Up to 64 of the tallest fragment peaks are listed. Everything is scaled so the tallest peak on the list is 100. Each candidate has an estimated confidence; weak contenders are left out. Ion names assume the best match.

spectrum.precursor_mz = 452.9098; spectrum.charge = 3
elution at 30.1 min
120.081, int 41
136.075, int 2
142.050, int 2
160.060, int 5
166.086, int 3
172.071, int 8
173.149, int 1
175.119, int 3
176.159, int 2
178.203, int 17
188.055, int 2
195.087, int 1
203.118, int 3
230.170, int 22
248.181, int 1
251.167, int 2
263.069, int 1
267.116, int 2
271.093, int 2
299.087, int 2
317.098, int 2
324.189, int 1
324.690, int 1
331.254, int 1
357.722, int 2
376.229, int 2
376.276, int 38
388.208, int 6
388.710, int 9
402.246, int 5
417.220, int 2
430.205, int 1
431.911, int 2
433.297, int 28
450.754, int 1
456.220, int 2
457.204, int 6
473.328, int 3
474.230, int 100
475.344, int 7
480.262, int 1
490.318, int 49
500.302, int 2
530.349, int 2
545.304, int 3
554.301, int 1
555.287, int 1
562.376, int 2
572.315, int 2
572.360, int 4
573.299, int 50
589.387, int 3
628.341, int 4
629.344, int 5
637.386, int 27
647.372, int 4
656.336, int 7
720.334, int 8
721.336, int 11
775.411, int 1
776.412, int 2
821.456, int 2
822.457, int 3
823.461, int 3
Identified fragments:
  376.276 y1 +K[TMT6plex]
  433.297 y2 +G
  490.318 y3 +G
  637.386 y4 +F
  474.230 b4
  573.299 b5 +V
  720.334 b6 +M[Oxidation]
  456.220 b4-H2O
  457.204 b4-NH3
  555.287 b5-H2O
  656.336 b6-CH4SO
  545.304 a5
  120.081 immonium F
  230.170 cleaved tag
Potential peptides: {"RTTDVM[Oxidation]FGGK[TMT6plex]": 0.99}
PTMs: oxidation on M6 and a TMT 6/10/11-plex tag on K10 | Chemical formula: C55[13C]4H98N15[15N]O18S | Calculated monoisotopic mass: 1355.7070 Da | Precursor error: +0.4 ppm | Matched intensity: 71% | From protein: S-adenosylhomocysteine hydrolase-like protein 1 (Ahcyl1, Q80SW1) | Species: Mus musculus

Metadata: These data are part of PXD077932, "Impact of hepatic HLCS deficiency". The biological source of the sample is Mus musculus. The sample: run type: fraction series; material: liver; genotype: Hlcs floxed; time: 24 h fasted; tmt mix: eGFP-injected control and iCre-injected Hlcs liver knockout; fraction: 22. The digesting enzyme was trypsin. Setup: Orbitrap Fusion Lumos, HCD.